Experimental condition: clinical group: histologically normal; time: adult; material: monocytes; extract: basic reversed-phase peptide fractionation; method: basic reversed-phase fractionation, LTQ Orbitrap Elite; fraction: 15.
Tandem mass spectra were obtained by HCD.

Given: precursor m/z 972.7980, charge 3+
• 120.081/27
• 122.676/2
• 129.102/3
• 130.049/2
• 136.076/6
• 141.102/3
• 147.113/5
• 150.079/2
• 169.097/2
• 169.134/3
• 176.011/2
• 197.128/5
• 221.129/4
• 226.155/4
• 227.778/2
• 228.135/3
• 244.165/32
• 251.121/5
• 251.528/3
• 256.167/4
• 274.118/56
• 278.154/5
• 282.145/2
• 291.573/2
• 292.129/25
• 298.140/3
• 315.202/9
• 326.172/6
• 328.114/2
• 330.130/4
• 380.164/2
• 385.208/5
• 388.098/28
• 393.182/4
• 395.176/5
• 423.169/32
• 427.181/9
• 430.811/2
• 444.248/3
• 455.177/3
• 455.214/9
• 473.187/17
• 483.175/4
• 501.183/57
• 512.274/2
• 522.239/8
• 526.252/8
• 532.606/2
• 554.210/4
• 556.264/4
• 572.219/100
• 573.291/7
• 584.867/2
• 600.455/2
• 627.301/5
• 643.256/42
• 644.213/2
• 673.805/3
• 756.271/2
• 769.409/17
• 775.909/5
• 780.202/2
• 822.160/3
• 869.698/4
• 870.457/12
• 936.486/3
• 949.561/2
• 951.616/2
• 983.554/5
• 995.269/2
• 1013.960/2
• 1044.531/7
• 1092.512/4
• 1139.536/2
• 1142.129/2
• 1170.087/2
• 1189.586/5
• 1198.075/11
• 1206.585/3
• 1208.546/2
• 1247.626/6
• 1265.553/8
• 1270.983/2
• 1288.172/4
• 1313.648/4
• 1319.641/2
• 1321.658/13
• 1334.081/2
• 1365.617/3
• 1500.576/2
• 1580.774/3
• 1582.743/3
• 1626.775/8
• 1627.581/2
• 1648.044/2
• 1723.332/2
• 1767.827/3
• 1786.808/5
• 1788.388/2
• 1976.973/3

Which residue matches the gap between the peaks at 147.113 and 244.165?
The interval measures 97.052 and matches proline (P), residue mass 97.053.

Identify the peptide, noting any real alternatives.
(carb)-TFMVGSYGPRPEEYEFLTPVEEAPK, 99%

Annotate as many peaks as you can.
274.118: b2-H2O, 244.165: y2, 423.169: b3, 120.081: imm(F), 292.129: b2, 769.409: y7, 870.457: y8, 1198.075: y21++, 455.214: internal PVEE, 315.202: y3, 427.181: internal EEAP, 522.239: b4, 526.252: internal PVEEA, 1044.531: y18++, 573.291: y5, 326.172: internal PVE, 136.076: imm(Y), 1247.626: y22++, 385.208: y7++, 147.113: y1, 395.176: a3, 1189.586: y21-NH3++, 983.554: y9, 1786.808: b15, 556.264: y5-NH3, 330.130: internal EEA, 226.155: y2-H2O, 129.102: y1-H2O, 444.248: y4, 1365.617: b12, 298.140: internal EAP, 1139.536: b10

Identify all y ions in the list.
y1, y2, y3, y4, y5, y7, y8, y9, y18, y21 and y22.

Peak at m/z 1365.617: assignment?
mz=1365.617; ion=b12; description=the first 12 residues (TFMVGSYGPRPE), charge 1+

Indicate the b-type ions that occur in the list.
b2, b3, b4, b10, b12 and b15.

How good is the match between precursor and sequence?
The mass error is +1.2 ppm, as the calculated m/z is 972.7969.